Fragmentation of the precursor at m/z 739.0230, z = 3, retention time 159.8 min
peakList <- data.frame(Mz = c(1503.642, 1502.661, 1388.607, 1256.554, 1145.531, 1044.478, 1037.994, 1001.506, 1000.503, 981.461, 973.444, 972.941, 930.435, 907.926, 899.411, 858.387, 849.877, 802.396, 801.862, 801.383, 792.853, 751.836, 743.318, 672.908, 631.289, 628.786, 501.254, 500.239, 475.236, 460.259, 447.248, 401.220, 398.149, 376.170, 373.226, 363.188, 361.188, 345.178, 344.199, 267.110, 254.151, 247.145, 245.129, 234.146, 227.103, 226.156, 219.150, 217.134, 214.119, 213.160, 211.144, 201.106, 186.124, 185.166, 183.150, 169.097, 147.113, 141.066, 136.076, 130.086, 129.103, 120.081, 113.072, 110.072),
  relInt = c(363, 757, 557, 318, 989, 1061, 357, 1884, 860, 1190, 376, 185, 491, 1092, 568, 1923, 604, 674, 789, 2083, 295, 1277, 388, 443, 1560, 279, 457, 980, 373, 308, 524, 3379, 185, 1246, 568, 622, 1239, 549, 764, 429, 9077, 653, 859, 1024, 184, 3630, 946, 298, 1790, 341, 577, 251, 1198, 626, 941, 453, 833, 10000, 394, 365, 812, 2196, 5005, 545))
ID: [Carbamyl]-PLFVNVNDQTNEGIMHESK
Match probability: 99%
Mods: carbamylation on the N-terminus
Elemental formula: C94H147N27O33S
Calculated monoisotopic mass: 2214.0375 Da
Precursor mass error: +4.3 ppm
Share of listed intensity explained: 81%
From protein: Carbamoyl-phosphate synthase [ammonia], mitochondrial (CPS1, P31327)
Position in protein: 351-369
Protein's organism: Homo sapiens
Peak assignments: 141.066 b1, 254.151 b2, 113.072 a1, 226.156 a2, 401.220 b3, 120.081 F immonium, 801.383 y7, 858.387 y15++, 214.119 int(VN), 631.289 y5, 751.836 y13++, 361.188 int(FVN), 186.124 int(VN-CO), 981.461 y17++, 907.926 y16++, 1044.478 y9, 234.146 y2, 1145.531 y10, 219.150 int(FV-CO), 147.113 y1, 129.103 y1-H2O, 1502.661 y13, 247.145 int(FV), 363.188 y3, 849.877 y15-NH3++, 373.226 a3, 899.411 y16-NH3++, 1388.607 y12, 345.178 y3-H2O, 110.072 H immonium, 930.435 y8, 267.110 int(HE), 743.318 y13-NH3++, 973.444 y17-NH3++ isotope, 130.086 y1-NH3, 1037.994 y18++, 1256.554 y11-NH3, 460.259 int(FVNV), 792.853 y14-NH3++, 628.786 y11-NH3++, 972.941 y17-NH3++, 398.149 int(MHE)

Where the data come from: Organism: Homo sapiens. Proteolysis: trypsin. Fragmentation technique: HCD.